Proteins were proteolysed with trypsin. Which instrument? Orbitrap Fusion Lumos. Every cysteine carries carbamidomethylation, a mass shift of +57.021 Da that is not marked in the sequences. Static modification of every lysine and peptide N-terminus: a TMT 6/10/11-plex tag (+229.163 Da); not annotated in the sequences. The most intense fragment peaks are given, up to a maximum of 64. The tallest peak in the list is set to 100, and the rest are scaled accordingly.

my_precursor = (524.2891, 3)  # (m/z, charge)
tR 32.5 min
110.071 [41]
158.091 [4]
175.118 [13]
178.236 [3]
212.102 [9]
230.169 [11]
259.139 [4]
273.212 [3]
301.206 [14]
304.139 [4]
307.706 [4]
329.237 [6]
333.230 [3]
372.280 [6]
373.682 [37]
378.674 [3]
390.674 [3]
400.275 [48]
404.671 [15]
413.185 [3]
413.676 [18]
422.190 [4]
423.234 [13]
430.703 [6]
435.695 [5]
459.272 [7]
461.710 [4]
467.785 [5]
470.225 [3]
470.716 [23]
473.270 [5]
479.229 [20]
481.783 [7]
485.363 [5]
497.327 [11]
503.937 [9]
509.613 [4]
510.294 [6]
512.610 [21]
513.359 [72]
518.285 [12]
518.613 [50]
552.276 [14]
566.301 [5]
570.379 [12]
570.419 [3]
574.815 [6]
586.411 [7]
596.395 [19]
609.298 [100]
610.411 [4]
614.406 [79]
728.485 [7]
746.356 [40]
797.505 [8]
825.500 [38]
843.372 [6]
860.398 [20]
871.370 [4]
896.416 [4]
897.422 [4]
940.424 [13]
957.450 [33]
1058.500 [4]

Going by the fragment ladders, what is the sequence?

Neutral mass 1569.845 Da (precursor m/z 524.2891, 3+).

y series, read from the C-terminus, starting from water plus a proton (19.018):
y1 175.118: +156.100 = R
y3 423.234: +248.116 = a gap that may be F + T (this step gives no order)
y4 552.276: +129.042 = E
y5 609.298: +57.022 = G
y6 746.356: +137.058 = H
y7 860.398: +114.042 = N
y8 957.450: +97.052 = P
y9 1058.500: +101.050 = T
Going from the last y ion to the whole peptide (MH+): 512.35 = a stretch that the mass alone does not identify

b ions read from the N-terminal end; the starting point is a proton (1.007):
b1 301.206: +300.199 = A with the terminal +229.16
b2 400.275: +99.069 = V
b3 513.359: +113.084 = L/I
b4 614.406: +101.047 = T
b6 825.500: +211.094 = a gap that may be N + P (this step gives no order)

Partial sequence: AVLTPNHGE(248.116 Da)R. Leu and Ile weigh the same, so both are written L.

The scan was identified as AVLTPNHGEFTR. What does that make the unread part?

- FT: calculated 248.116, observed 248.116
Calculated mass 1569.847 Da; observed 1569.845 Da.

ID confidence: 0.99
Marked peaks: 110.071 -> immonium H, 158.091 -> y_1-NH3, 175.118 -> y_1, 212.102 -> int. PN, 230.169 -> cleaved tag, 259.139 -> y_2-NH3, 273.212 -> a_1, 301.206 -> b_1, 372.280 -> a_2, 373.682 -> y_6^2, 400.275 -> b_2, 422.190 -> y_7-NH3^2, 423.234 -> y_3, 430.703 -> y_7^2, 470.225 -> y_8-H2O^2, 470.716 -> y_8-NH3^2, 473.270 -> b_7-NH3^2, 479.229 -> y_8^2, 481.783 -> b_7^2, 485.363 -> a_3, 510.294 -> b_8^2, 513.359 -> b_3, 518.285 -> prec-H2O^3, 518.613 -> prec-NH3^3, 552.276 -> y_4, 566.301 -> b_9-NH3^2, 574.815 -> b_9^2, 586.411 -> a_4, 596.395 -> b_4-H2O, 609.298 -> y_5, 614.406 -> b_4, 746.356 -> y_6, 797.505 -> a_6, 825.500 -> b_6, 843.372 -> y_7-NH3, 860.398 -> y_7, 940.424 -> y_8-NH3, 957.450 -> y_8, 1058.500 -> y_9